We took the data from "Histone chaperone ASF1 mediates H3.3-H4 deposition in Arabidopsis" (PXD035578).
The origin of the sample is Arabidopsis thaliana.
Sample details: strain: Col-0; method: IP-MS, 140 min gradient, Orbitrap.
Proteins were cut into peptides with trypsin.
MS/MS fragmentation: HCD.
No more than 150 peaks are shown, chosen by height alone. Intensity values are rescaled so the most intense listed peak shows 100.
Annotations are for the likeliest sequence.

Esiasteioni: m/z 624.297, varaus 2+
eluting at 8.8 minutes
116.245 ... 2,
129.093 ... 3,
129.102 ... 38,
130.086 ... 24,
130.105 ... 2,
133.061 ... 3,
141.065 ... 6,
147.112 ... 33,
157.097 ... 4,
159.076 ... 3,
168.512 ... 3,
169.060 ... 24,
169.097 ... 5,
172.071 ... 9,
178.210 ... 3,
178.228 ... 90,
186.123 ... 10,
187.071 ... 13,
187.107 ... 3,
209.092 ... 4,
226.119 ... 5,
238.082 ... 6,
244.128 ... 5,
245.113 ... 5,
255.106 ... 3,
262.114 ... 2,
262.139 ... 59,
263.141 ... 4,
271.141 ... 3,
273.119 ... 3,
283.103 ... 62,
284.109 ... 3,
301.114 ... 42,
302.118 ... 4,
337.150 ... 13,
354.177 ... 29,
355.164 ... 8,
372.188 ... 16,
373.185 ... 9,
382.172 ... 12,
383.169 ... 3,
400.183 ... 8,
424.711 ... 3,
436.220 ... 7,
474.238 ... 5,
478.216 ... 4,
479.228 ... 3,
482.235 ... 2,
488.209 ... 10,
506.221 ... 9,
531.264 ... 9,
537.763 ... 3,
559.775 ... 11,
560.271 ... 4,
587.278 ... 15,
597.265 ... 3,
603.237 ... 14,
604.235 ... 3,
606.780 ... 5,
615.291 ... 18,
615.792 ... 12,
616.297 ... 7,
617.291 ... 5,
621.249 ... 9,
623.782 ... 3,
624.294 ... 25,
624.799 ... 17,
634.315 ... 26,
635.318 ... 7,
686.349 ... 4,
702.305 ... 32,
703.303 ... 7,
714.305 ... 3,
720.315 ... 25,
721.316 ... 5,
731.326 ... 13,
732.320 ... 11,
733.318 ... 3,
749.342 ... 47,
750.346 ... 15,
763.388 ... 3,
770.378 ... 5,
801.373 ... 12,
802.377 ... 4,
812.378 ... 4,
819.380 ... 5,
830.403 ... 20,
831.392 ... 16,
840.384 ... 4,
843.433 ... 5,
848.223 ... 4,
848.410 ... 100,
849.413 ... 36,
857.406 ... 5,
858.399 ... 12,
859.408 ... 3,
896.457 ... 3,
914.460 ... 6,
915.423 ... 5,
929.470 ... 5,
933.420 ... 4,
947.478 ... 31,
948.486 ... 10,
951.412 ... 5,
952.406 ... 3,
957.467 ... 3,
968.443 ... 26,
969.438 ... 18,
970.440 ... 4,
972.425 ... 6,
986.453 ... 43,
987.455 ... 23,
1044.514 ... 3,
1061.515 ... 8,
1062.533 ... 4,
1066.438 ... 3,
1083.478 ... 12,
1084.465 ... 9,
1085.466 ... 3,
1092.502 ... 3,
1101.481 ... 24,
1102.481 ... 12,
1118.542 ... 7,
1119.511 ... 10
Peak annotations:
y1 147.112
y2 262.139
y4 478.216
y5 634.315
y6 749.342
y7 848.410
y7++ 424.711
y8 947.478
y8++ 474.238
y9 1061.515
y9++ 531.264
y10 1118.542
y10++ 559.775
b2 187.071
b3 301.114
b4 400.183
b7 770.378
b8++ 436.220
b9 986.453
b10 1101.481
y1-H2O 129.102
y1-NH3 130.086
y2-H2O 244.128
y2-NH3 245.113
y5-NH3 617.291
y6-H2O 731.326
y6-NH3 732.320
y7-H2O 830.403
y8-H2O 929.470
b2-H2O 169.060
b3-H2O 283.103
b4-H2O 382.172
b9-H2O 968.443
b10-H2O 1083.478
a2 159.076
a3 273.119
a4 372.188
p-H2O++ 615.291
p++ 624.294
int GN 172.071
int GNV 271.141
int DRT 373.185
int DRTD 488.209
y1-H2O M+1 130.105
y2 M+1 263.141
b3-H2O M+1 284.109
b3 M+1 302.118
y10++ M+1 560.271
p-H2O++ M+1 615.792
p-H2O++ M+2 616.297
p++ M+1 624.799
y5 M+1 635.318
y6-NH3 M+1 733.318
y6 M+1 750.346
y7 M+1 849.413
y8 M+1 948.486
b9 M+1 987.455
b10 M+1 1102.481
Best hit: EGNVVDRTDDK (firm)
Modifications: none
Chemical formula: C49H82N16O22
Intensity explained: 66%
Precursor neutral mass: 1246.579 Da
Stretches of unproven order: none